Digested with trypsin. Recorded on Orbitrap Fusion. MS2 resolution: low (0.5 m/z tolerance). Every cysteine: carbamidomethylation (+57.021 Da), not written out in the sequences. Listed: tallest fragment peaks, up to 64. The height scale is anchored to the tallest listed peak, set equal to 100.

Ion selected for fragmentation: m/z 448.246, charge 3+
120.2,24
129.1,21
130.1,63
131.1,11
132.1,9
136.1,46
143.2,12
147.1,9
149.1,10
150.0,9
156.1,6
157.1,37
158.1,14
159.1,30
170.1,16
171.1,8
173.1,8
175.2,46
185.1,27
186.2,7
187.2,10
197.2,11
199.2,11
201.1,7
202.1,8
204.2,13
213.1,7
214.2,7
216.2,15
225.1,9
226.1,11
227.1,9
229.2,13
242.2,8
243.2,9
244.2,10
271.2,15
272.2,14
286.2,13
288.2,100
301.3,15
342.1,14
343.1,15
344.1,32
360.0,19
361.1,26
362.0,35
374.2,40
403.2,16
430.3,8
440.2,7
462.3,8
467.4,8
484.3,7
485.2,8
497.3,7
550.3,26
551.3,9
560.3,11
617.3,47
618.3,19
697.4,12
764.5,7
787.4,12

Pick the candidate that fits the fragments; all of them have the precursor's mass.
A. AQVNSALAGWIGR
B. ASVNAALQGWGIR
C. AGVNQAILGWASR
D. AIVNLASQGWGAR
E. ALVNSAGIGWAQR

Result: E, ALVNSAGIGWAQR.

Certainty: 0.99
Assignments: 157.1 (a(2)+ or y(1)-H2O+); 159.1 (immonium W); 175.2 (y(1)+); 185.1 (b(2)+); 286.2 (y(2)-NH3+); 374.2 (y(3)+); 467.4 (b(5)-H2O+); 560.3 (y(4)+); 617.3 (y(5)+); 618.3 (y(5)+ M+1); 787.4 (y(7)+)